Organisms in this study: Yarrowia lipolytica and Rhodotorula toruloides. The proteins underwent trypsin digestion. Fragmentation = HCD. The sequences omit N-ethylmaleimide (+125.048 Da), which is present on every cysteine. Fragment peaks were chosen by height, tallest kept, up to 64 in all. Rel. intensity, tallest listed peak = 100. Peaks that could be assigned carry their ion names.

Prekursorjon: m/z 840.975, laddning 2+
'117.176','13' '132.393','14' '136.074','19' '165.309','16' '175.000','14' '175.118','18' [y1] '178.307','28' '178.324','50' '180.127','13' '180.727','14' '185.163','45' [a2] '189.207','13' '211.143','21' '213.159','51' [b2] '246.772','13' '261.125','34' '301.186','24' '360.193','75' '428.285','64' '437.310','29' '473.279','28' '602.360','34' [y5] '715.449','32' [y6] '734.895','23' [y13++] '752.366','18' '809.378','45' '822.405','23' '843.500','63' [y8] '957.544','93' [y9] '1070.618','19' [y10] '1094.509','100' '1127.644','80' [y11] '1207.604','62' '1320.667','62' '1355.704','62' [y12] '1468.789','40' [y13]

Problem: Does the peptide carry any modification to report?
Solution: None to report.

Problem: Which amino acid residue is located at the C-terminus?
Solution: Arginine [R].

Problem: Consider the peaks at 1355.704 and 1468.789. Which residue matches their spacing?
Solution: The residue matching the gap of 113.085 is leucine or isoleucine (L/I), residue mass 113.084.

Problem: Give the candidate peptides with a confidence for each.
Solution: IVLCGLNGAIVTQVR
How sure: 0.99

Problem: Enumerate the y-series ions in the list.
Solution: y1, y5, y6, y8, y9, y10, y11, y12 and y13.

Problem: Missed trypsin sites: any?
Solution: None.